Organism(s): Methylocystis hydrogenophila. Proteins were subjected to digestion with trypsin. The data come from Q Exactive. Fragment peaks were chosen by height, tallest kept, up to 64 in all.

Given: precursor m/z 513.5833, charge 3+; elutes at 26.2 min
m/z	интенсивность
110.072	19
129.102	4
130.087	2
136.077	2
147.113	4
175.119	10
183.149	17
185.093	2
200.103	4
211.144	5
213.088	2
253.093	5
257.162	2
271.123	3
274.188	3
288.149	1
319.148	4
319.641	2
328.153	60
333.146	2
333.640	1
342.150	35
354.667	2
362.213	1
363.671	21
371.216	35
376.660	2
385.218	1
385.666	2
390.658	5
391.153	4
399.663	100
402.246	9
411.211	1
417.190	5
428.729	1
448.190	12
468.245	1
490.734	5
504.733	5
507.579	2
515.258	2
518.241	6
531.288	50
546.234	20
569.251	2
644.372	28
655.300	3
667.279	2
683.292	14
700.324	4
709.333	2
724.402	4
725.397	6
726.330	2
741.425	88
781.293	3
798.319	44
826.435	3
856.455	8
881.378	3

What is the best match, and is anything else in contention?
MREEHDPIEQVR, almost certain, 99%

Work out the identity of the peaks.
399.66,b6++
741.43,y6
531.29,y4
798.32,b6
342.15,b5++
371.22,y6++
644.37,y5
546.23,b4
110.07,immonium H
183.15,internal-PI-CO
683.29,b5
448.19,b7++
175.12,y1
402.25,y3
856.46,y7
518.24,a4
504.73,b8++
211.14,internal-PI
417.19,b3
253.09,internal-HD
390.66,b6-H2O++
391.15,b6-NH3++
724.40,y6-NH3
655.30,a5
271.12,b2-NH3
274.19,y2
781.29,b6-NH3
185.09,internal-DP-CO
569.25,b9++
213.09,internal-DP
257.16,y2-NH3
507.58,precursor-H2O+++
333.15,b5-H2O++
468.25,internal-PIEQ
288.15,b2
333.64,b5-NH3++
362.21,y6-H2O++
428.73,y7++
385.22,y3-NH3

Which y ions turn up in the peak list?
y1, y2, y3, y4, y5, y6 and y7.

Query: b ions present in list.
b2, b3, b4, b5, b6, b7, b8 and b9.